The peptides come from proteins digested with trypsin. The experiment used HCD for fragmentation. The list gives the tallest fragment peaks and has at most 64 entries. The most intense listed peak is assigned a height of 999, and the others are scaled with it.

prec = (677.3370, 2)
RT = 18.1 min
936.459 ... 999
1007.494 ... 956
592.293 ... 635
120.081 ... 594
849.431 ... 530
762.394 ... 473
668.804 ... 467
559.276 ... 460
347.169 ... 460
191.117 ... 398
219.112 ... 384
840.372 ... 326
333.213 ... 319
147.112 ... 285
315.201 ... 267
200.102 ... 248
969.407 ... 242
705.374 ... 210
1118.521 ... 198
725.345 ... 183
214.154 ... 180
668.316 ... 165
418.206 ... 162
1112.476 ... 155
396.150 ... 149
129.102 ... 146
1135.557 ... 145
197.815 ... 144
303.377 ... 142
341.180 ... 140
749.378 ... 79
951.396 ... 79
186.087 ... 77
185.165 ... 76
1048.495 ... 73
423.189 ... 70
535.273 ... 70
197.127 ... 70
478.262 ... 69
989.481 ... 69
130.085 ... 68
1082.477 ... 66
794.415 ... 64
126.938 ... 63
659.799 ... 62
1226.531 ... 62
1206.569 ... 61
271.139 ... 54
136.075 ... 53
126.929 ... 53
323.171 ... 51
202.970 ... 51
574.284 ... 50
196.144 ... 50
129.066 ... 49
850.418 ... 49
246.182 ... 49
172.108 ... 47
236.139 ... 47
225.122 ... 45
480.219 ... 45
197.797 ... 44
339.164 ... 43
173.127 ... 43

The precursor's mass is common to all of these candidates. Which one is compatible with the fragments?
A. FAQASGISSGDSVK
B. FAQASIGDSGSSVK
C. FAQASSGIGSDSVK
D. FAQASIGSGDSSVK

The answer is C. Matched b and y ions per candidate: 11 for A, 10 for B, 14 for C and 12 for D.

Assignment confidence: almost certain, 99%
Peak assignments:
  147.112 y1
  246.182 y2
  333.213 y3
  535.273 y5
  592.293 y6
  705.374 y7
  762.394 y8
  849.431 y9
  936.459 y10
  1007.494 y11
  1135.557 y12
  219.112 b2
  347.169 b3
  418.206 b4
  129.102 y1-H2O
  130.085 y1-NH3
  315.201 y3-H2O
  574.284 y6-H2O
  989.481 y11-H2O
  1118.521 y12-NH3
  559.276 y12-H2O++
  191.117 a2
  172.108 int AQ-CO
  200.102 int AQ
  271.139 int AQA
  120.081 F immonium